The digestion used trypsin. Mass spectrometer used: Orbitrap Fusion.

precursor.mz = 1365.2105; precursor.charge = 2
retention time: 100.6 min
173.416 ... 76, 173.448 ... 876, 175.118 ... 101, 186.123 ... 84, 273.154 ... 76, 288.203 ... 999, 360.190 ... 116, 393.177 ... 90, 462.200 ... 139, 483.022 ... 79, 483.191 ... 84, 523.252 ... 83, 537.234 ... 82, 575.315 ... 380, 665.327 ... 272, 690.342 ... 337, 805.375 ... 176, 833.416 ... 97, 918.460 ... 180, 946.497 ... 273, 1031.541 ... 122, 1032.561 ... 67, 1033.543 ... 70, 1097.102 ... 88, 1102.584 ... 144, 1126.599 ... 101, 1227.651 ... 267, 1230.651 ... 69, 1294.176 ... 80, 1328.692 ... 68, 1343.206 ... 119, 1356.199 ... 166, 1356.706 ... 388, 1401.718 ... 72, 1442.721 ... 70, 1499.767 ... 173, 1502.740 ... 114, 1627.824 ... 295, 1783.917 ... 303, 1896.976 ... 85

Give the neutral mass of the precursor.
In daltons, 2728.406, from (m/z − 1.00728) × 2.

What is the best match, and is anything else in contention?
AAYSSGKPALGVGAGNTPVIIDDTADIR, very high, 99%

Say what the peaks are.
175.118 y1 | 186.123 internal GK | 273.154 internal SGK | 288.203 y2 | 360.190 internal SSGK | 393.177 b4 | 462.200 b5-H2O | 537.234 b6 | 575.315 y5 | 665.327 b7 | 690.342 y6 | 805.375 y7 | 833.416 b9 | 918.460 y8 | 946.497 b10 | 1031.541 y9 | 1097.102 y22++ | 1102.584 b12 | 1227.651 y11 | 1230.651 b14 | 1294.176 y26++ | 1328.692 y12 | 1356.199 p-H2O++ | 1356.706 p-NH3++ | 1401.718 b16 | 1442.721 y13 | 1499.767 y14 | 1502.740 b17 | 1627.824 y16 | 1783.917 y18 | 1896.976 y19

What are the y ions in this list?
y1, y2, y5, y6, y7, y8, y9, y11, y12, y13, y14, y16, y18, y19, y22 and y26.

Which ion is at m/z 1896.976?
At m/z 1896.976 the ion is y19, which denotes the last 19 residues (LGVGAGNTPVIIDDTADIR), charge 1+.

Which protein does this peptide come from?
Aldehyde-alcohol dehydrogenase (adhE, A0A3E2V859, Enterocloster citroniae), residues 209 to 236.

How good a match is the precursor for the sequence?
That is an error of +1.2 ppm, since the calculated m/z is 1365.2089.